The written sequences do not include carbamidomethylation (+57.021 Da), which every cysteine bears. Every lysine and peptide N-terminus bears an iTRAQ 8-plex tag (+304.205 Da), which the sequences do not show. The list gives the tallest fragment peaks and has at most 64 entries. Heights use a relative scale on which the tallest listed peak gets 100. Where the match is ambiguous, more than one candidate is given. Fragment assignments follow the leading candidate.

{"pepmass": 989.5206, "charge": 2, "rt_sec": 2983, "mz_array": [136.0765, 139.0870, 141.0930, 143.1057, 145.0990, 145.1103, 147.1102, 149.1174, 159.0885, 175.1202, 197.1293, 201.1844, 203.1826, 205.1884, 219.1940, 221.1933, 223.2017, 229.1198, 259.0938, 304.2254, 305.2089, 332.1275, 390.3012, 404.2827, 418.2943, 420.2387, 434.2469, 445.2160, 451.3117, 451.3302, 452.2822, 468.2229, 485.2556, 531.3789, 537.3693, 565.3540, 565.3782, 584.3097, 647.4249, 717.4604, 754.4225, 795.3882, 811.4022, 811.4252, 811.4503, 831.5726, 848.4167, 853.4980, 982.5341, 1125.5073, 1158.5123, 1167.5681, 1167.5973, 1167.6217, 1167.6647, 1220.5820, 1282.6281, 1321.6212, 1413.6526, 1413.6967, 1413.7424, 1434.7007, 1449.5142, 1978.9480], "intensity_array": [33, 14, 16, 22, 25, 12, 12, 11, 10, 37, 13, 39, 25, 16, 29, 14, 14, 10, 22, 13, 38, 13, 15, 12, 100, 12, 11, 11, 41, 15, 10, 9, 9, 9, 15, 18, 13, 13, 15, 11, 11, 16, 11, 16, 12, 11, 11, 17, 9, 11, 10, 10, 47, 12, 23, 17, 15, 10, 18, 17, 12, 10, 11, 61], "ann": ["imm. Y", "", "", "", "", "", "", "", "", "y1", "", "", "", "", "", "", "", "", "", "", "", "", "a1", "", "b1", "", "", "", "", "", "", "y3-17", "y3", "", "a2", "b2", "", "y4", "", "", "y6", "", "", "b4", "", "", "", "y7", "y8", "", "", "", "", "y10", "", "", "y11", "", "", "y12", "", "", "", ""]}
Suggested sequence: LFMDGQEVAVVYFR
Certainty: 99%
Theoretical neutral mass: 1977.0337 Da; Precursor mass error: -3.6 ppm; Explained intensity: 30%; Cleavages seen: 10 of 13; Protein's organism: Felis catus; Observed mass: 1977.027 Da; Order not shown by the fragments: G5-Q6, A9-V10, Y12-F13

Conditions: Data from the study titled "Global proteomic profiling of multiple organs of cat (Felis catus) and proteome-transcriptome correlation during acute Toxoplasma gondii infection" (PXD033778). The sample was taken from Felis catus. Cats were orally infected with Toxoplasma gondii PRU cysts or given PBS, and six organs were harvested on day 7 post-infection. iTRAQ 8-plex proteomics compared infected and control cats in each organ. The peptides come from proteins digested with trypsin. The instrument used was TripleTOF 5600.